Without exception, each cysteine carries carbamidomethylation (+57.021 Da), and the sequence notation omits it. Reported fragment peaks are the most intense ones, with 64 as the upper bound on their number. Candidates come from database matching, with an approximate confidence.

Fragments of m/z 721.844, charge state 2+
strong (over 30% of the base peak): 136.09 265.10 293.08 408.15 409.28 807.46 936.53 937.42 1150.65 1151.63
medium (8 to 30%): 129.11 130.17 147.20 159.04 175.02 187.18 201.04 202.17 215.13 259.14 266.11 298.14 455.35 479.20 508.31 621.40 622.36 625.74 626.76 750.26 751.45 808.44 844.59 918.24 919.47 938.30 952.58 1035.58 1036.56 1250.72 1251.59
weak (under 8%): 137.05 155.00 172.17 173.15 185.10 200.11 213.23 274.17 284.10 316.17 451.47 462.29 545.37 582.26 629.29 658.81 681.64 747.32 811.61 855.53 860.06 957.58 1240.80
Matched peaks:
175.02: y1
409.28: y3
508.31: y4
621.40: y5
807.46: y7
936.53: y8
1035.58: y9
1150.65: y10
293.08: b2
408.15: b3
265.10: a2
479.20: a4
622.36: y5 isotope
808.44: y7 isotope
937.42: y8 isotope
1036.56: y9 isotope
1151.63: y10 isotope
Peptide matches:
1) YEDVEGELVSFR [high, 99%]
Chemical formula: C64H95N15O23
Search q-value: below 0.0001
Protein: Valine--tRNA ligase (valS, I7G5N8)
Position in protein: 200-211
Stretches of unproven order: Y1-E2, G6-E7, S10-F11

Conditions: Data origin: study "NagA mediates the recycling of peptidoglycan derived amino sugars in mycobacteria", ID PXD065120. The specimen is from Mycolicibacterium smegmatis. Conditions of this sample: material: whole cells; medium: Middlebrook 7H9; time: mid-exponential phase (OD600 0.8); genotype: nagA deletion mutant. Digestion: trypsin. Measurements were performed with Orbitrap Fusion as the instrument. Low-resolution MS/MS; allow 0.5 m/z on fragment masses.